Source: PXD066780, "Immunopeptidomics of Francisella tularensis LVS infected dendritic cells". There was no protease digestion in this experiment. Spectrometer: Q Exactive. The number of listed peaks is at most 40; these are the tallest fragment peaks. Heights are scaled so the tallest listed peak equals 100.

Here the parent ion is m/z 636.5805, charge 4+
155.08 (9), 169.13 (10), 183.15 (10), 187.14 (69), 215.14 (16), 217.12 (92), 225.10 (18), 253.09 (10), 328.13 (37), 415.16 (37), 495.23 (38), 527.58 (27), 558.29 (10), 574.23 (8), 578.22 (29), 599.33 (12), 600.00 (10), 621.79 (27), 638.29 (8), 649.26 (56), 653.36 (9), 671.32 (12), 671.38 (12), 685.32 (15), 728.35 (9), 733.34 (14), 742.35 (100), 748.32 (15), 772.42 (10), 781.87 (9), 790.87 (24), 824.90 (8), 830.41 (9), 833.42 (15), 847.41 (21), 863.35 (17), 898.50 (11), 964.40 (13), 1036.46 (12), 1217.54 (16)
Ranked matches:
#1 TLKDEGKLLEAKGPVTDVAYSHDG [90%]
Calculated monoisotopic mass: 2542.2915 Da
Precursor mass error: +0.5 ppm
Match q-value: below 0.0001
Protein match: WD repeat-containing protein 1 (Wdr1, O88342)
Species: Mus musculus
Residues the ladder does not order: T1-L2, K3-K7, L8-K12, G13-V15, H22-G24
Assigned peaks: a(2) = 187.14, b(2) = 215.14, y(3) = 328.13, y(4) = 415.16, y(5) = 578.22, b(17)+++ = 599.33, y(6) = 649.26, y(7) = 748.32, b(7) = 772.42, y(8) = 863.35, b(17)++ = 898.50, y(9) = 964.40, y(12) = 1217.54